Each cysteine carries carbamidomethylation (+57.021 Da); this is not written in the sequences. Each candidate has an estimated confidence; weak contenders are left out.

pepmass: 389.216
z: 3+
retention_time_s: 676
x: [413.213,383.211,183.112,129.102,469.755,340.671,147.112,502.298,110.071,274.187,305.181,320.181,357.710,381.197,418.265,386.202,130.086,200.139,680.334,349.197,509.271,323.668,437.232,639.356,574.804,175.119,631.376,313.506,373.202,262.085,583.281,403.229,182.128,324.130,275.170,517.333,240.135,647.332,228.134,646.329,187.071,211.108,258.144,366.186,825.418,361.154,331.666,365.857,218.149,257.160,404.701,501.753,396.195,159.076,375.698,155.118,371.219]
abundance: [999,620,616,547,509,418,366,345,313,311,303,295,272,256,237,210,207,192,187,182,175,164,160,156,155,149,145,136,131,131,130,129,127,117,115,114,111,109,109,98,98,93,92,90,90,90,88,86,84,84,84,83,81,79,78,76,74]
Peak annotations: y1 at 147.112 | y2 at 275.170 | y3 at 403.229 | y4 at 502.298 | y5 at 639.356 | y5(2+) at 320.181 | y7 at 825.418 | y7(2+) at 413.213 | y8(2+) at 469.755 | y8(3+) at 313.506 | b2 at 228.134 | y1-H2O at 129.102 | y1-NH3 at 130.086 | y2-H2O at 257.160 | y2-NH3 at 258.144 | y3-NH3 at 386.202 | y6-H2O(2+) at 375.698 | y7-NH3(2+) at 404.701 | b2-NH3 at 211.108 | b5-H2O at 509.271 | b6-H2O at 646.329 | b6-H2O(2+) at 323.668 | b7-H2O(2+) at 373.202 | b8-H2O(2+) at 437.232 | b9-NH3(2+) at 501.753 | a2 at 200.139 | parent-H2O(3+) at 383.211 | internal GE-CO at 159.076 | internal GE at 187.071 | internal GEH at 324.130 | Imm-H at 110.071
Putative IDs: {"QVLGEHVQQK": 0.99}
Modified residues: none | Formula: C50H84N16O16 | Monoisotopic mass: 1164.6251 Da | Measured neutral mass: 1164.626 Da | Residues whose order the peaks leave open: Q1-V2, G4-E5

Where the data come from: The sample: material: biological traces on historical clothing; extract: SDS-PAGE single band, trypsin digest. Proteolytic enzyme: trypsin. Spectrometer: Orbitrap Astral.